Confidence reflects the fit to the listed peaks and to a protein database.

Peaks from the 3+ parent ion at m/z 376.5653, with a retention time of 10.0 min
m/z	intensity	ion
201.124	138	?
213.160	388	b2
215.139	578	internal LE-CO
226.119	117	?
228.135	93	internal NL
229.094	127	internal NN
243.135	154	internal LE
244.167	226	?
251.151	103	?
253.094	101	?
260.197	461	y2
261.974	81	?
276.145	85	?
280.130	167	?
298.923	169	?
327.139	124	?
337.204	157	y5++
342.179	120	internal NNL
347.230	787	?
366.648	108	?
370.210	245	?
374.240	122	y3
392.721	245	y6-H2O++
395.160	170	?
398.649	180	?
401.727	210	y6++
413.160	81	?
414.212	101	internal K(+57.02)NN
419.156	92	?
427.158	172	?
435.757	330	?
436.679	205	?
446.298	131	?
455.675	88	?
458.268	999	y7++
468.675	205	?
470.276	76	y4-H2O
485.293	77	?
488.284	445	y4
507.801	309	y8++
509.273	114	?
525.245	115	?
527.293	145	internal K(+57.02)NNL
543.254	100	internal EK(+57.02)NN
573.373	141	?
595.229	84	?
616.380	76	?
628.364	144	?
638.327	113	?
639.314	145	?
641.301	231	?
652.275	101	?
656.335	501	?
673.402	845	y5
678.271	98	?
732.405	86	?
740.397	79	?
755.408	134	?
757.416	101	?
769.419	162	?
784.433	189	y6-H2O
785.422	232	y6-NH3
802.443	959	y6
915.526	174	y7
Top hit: LVLEK(+57.02)NNLK [90%]
Calculated mass: 1126.6710 Da | Precursor error: +2.7 ppm | Protein match: Apolipophorin isoform X1 (LOC113521068, A0A6J1X726) | Taxon: Galleria mellonella | Stretches of unproven order: L8-K9

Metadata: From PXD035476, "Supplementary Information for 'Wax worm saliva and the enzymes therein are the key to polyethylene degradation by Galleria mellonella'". The specimen is from Galleria mellonella. The study asks whether wax worm (Galleria mellonella larva) saliva and its enzymes oxidize and depolymerize polyethylene. Saliva proteins were profiled by shotgun proteomics, and fractions from size exclusion and ion exchange chromatography were analysed to narrow down candidate oxidases. Conditions of this sample: material: saliva; time: larva; medium: beeswax. Digestion protease: trypsin. Analysis was carried out on Q Exactive HF.